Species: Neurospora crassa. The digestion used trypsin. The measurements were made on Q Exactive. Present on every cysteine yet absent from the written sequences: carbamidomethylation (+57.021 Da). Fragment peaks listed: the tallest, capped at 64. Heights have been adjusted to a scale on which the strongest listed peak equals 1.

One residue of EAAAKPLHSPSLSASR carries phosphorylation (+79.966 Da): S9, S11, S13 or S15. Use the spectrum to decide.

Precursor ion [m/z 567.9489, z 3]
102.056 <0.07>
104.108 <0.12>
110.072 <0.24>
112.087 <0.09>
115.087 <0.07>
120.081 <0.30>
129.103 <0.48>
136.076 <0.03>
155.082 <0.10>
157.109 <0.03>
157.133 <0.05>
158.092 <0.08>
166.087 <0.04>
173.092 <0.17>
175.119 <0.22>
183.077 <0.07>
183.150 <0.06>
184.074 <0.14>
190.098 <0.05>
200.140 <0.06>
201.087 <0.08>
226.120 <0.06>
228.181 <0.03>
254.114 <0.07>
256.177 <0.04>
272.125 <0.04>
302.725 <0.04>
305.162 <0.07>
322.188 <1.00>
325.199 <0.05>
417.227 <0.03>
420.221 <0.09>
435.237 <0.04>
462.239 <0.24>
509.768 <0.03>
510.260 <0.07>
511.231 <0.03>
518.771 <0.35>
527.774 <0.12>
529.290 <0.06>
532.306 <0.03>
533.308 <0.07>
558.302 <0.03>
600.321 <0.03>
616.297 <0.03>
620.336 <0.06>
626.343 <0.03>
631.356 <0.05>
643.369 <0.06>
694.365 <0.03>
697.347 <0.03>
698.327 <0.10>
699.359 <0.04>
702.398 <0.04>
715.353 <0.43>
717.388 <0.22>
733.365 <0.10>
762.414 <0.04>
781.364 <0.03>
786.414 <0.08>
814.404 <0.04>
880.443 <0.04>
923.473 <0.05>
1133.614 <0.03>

Checked against y6 at 620.336 and y7 at 717.388: S9 fits, no fit for S11. Ion(s) y4 at 420.221, y5 at 533.308 and y7 at 717.388: match for S9, no match for S13. ion(s): y4 at 420.221, y5 at 533.308 and y7 at 717.388 | fits: S9 | does not fit: S15. The modification is placed on S9, which gives EAAAKPLHS(ph)PSLSASR.

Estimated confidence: 99%
Marked peaks: 175.12: y1, 420.22: y4, 533.31: y5, 620.34: y6, 717.39: y7, 511.23: y9 2+, 616.30: y11 2+, 201.09: b2, 272.13: b3, 157.11: y1-H2O, 158.09: y1-NH3, 786.41: y8-H3PO4, 923.47: y9-H3PO4, 462.24: y9-H3PO4 2+, 1133.61: y11-H3PO4, 631.36: y12-H3PO4 2+, 702.40: y14-H3PO4 2+, 183.08: b2-H2O, 254.11: b3-H2O, 102.06: a1, 173.09: a2, 110.07: immonium H, 112.09: immonium R-NH3